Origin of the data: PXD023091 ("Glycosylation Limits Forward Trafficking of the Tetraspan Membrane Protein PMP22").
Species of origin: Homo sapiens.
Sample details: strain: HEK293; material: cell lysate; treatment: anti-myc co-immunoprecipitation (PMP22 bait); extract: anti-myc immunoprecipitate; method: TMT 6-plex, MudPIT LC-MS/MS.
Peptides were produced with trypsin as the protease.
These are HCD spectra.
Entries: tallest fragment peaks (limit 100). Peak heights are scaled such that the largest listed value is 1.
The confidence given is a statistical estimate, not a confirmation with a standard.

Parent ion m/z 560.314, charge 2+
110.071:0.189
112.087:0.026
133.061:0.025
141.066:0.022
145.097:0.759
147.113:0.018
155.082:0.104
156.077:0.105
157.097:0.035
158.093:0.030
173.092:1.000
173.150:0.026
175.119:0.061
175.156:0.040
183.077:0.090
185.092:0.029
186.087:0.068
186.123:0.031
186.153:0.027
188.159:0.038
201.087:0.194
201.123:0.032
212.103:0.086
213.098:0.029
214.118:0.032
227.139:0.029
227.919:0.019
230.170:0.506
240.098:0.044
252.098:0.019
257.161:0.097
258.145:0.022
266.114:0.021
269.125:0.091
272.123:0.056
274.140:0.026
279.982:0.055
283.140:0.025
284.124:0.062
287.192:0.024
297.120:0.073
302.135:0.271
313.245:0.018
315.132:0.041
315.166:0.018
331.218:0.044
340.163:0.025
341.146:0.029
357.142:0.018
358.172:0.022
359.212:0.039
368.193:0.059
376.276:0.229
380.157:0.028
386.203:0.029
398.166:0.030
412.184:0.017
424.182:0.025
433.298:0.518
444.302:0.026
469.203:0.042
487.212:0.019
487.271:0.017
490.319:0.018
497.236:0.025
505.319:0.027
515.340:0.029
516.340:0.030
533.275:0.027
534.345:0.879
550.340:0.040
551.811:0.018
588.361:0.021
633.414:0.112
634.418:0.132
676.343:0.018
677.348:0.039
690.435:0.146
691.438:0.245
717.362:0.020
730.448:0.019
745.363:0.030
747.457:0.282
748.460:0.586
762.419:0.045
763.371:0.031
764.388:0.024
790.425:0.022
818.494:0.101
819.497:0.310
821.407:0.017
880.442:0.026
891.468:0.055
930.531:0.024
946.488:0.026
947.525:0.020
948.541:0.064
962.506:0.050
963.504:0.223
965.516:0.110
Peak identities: 376.276: y1 +K[+229.1629], 433.298: y2 +G, 534.345: y3 +T, 633.414: y4 +V, 690.435: y5 +G, 747.457: y6 +G, 818.494: y7 +A, 173.092: b2 +TA, 302.135: b3 +E, 487.212: b6 +AGG, 516.340: y3-H2O, 155.082: b2-H2O, 284.124: b3-H2O, 412.184: b5-H2O, 469.203: b6-H2O, 145.097: a2, 274.140: a3, 157.097: int GV, 183.077: int AE-H2O, 186.087: int AGG, 201.087: int AE, 201.123: int VT, 214.118: int GGV, 258.145: int GVT, 272.123: int AEA, 315.132: int EAGG, 315.166: int GGVT, 230.170: cleaved tag
Peptide: TAEAGGVTGK[+229.1629] (prob. 99%)
Modified residues: a TMT 6/10/11-plex tag on K10 | Chemical formula: C44[13C]4H83N12[15N]O17 | Monoisotopic mass: 1118.6134 Da | Cleavages seen: 8 of 9